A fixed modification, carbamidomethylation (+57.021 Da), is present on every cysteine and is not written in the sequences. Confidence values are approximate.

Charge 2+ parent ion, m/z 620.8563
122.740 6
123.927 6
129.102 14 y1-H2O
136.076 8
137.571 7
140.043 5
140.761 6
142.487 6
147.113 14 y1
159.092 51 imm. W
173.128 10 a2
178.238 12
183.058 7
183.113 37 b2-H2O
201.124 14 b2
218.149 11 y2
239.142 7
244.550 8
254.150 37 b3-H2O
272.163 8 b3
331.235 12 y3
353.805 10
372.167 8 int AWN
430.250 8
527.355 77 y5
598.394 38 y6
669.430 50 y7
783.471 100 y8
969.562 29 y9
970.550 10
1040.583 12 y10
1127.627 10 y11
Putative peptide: ISAWNAAPVIAK, probability 99%
Modifications: none
Theoretical neutral mass: 1239.6976 Da
Precursor error: +0.4 ppm
Intensity explained: 83%
Cleavages seen: 10 of 11
Source protein: Exosome complex component 10 homolog (LOC113502926, A0A7E5WIJ7)

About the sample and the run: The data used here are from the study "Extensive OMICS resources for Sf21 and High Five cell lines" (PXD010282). Species in the dataset: Spodoptera frugiperda and Trichoplusia ni. Conditions of this sample: strain: High Five; material: cells; extract: tryptic peptides, high pH reversed-phase prefractionated; method: MaxQuant Andromeda peak list, HCD FTMS. Cleavage enzyme: trypsin. Fragments with a clear isotope pattern were recalculated as singly charged ions.